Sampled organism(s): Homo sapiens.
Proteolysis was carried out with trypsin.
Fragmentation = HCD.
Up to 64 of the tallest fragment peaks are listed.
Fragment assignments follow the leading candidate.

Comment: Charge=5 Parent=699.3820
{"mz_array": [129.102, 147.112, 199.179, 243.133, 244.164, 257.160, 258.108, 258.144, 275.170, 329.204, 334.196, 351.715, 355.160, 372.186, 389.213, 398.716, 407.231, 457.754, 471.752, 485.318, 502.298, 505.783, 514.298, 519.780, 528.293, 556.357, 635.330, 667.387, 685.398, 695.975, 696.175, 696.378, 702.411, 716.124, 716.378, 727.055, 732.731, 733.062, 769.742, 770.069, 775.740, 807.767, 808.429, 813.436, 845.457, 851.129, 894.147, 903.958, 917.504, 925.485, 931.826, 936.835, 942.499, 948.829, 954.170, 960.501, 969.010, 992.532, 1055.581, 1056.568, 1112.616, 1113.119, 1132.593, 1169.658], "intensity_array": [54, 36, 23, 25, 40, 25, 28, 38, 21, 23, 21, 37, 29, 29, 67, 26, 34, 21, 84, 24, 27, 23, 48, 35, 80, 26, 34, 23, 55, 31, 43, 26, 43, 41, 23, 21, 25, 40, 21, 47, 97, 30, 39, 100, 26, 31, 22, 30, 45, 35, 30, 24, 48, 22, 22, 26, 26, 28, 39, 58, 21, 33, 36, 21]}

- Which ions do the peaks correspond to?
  [(147.11, "y_1 +K"), (275.17, "y_2 +Q"), (389.21, "y_3 +N"), (502.30, "y_4 +I"), (702.41, "y_6 +SL"), (917.50, "y_8 +NT"), (1132.59, "y_10 +SQ"), (635.33, "y_11(2+) +H"), (732.73, "y_19(3+)"), (775.74, "y_20(3+) +E"), (813.44, "y_21(3+) +I"), (851.13, "y_22(3+) +L"), (894.15, "y_23(3+) +E"), (936.84, "y_24(3+) +Q"), (485.32, "b_4"), (556.36, "b_5 +A"), (685.40, "b_6 +E"), (407.23, "b_7(2+) +Q"), (942.50, "b_8 +E"), (471.75, "b_8(2+)"), (1055.58, "b_9 +L"), (528.29, "b_9(2+)"), (1112.62, "b_19(2+)"), (129.10, "y_1-H2O"), (257.16, "y_2-H2O"), (258.14, "y_2-NH3"), (372.19, "y_3-NH3"), (667.39, "b_6-H2O"), (334.20, "b_6-H2O(2+)"), (398.72, "b_7-NH3(2+)"), (519.78, "b_9-NH3(2+)"), (695.98, "precursor-NH3(5+)"), (243.13, "internal EL"), (258.11, "internal EQ"), (696.18, "precursor-NH3(5+) iso1"), (696.38, "precursor-NH3(5+) iso2"), (733.06, "y_19(3+) iso1"), (1113.12, "b_19(2+) iso1")]

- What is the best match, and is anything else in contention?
  SRKLAEQELIETSERVQLLHSQNTSLINQK
Probability: 0.99
Not ruled out: none in contention

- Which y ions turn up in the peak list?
  y1, y2, y3, y4, y6, y8, y10, y11, y19, y20, y21, y22, y23 and y24.

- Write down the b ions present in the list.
  b4, b5, b6, b7, b8, b9 and b19.